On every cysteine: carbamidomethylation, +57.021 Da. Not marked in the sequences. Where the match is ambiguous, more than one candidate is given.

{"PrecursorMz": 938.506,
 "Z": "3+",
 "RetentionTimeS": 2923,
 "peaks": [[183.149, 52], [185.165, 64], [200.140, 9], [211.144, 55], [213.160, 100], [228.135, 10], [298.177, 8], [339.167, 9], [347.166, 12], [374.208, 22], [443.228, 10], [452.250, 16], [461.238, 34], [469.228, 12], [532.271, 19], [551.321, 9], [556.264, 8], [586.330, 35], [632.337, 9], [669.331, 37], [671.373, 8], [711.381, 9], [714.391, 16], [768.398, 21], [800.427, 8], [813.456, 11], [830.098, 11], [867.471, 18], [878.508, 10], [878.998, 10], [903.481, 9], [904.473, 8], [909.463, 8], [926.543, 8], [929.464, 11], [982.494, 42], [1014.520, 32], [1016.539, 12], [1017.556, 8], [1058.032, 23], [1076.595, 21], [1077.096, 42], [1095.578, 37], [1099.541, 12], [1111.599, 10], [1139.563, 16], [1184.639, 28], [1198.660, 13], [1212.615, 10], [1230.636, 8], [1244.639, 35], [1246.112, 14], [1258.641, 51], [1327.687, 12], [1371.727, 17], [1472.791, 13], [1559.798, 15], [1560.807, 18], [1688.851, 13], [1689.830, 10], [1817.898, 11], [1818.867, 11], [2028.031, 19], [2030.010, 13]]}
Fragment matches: 461.238 -> y4, 532.271 -> y5 +A, 669.331 -> y6 +H, 768.398 -> y7 +V, 867.471 -> y8 +V, 982.494 -> y9 +D, 1095.578 -> y10 +I, 1258.641 -> y11 +Y, 1371.727 -> y12 +L, 1472.791 -> y13 +T, 1559.798 -> y14 +S, 1688.851 -> y15 +E, 1817.898 -> y16 +E, 2028.031 -> y18 +PI, 1014.520 -> y18 2+, 1058.032 -> y19 2+ +S, 1139.563 -> y20 2+ +Y, 1244.639 -> y22 2+ +PL, 830.098 -> y22 3+, 213.160 -> b2 +LV, 443.228 -> y4-H2O, 185.165 -> a2, 183.149 -> internal IP-CO, 211.144 -> internal IP, 298.177 -> internal SPI, 374.208 -> internal PLY, 469.228 -> internal PIEE, 556.264 -> internal PIEES, 671.373 -> internal PLYSPI, 1560.807 -> y14 iso1
Peptide candidates:
  LVIPLYSPIEESTLYIDVVHANAEK 99%
Modifications: none; Backbone bonds with an ion: 18 of 24; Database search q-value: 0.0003; Measured neutral mass: 2812.496 Da

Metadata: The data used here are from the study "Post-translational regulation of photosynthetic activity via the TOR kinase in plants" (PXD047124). The sample comes from Nicotiana benthamiana. The sample: material: leaf; treatment: vehicle (DMSO). Peptides were generated by digestion with trypsin. The peptide ions were fragmented by HCD; the mass spectrometer was Q Exactive.